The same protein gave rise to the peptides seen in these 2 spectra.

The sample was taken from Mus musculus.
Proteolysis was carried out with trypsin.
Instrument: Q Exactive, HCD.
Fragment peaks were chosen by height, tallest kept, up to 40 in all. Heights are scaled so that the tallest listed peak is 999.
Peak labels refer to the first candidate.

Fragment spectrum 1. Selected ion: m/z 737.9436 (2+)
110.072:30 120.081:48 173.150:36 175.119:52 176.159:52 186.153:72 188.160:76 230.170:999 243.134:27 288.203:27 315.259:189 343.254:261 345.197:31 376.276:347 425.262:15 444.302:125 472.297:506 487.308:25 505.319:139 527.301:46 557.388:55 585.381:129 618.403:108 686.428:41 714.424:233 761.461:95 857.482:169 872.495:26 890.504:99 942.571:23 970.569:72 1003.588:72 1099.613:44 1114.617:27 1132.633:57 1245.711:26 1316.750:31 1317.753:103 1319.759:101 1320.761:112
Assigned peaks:
* 230.17 = intact tag
* 243.13 = EI internal
* 315.26 = a1
* 343.25 = b1
* 376.28 = y1
* 444.30 = a2
* 472.30 = b2
* 487.31 = y2-H2O
* 505.32 = y2
* 557.39 = a3
* 585.38 = b3
* 618.40 = y3
* 686.43 = a4
* 714.42 = b4
* 761.46 = y4
* 857.48 = b5
* 872.50 = y5-H2O
* 890.50 = y5
* 942.57 = a6
* 970.57 = b6
* 1003.59 = y6
* 1099.61 = b7
* 1114.62 = y7-H2O
* 1132.63 = y7
Likeliest peptide: (+229.16)-LEIEE(+14.02)LEK(+229.16) (confidence 90%)

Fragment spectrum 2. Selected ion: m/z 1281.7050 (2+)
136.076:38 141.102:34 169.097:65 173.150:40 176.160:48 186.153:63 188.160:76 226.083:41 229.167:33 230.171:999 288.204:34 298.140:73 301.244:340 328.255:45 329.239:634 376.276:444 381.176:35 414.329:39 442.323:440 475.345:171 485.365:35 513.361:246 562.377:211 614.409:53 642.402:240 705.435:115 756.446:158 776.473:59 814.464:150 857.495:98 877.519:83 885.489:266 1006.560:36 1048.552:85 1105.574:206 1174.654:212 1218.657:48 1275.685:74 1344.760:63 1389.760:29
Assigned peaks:
* 136.08 = immonium Y
* 141.10 = PA-CO internal
* 169.10 = PA internal
* 230.17 = intact tag
* 298.14 = PAE internal
* 301.24 = a1
* 329.24 = b1
* 376.28 = y1
* 414.33 = a2
* 442.32 = b2
* 475.35 = y2
* 485.37 = a3
* 513.36 = b3
* 562.38 = y3
* 614.41 = a4
* 642.40 = b4
* 705.44 = y4
* 756.45 = b5
* 776.47 = y5
* 857.50 = a6
* 877.52 = y6
* 885.49 = b6
* 1006.56 = y7
* 1048.55 = b7
* 1105.57 = b8
* 1174.65 = y9
* 1218.66 = b9
* 1275.69 = b10
* 1344.76 = y11
Likeliest peptide: (+229.16)-VLAENEYGIGLPAETAE(+14.02)SVK(+229.16) (confidence 90%)

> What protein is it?
Titin (Ttn, A2ASS6).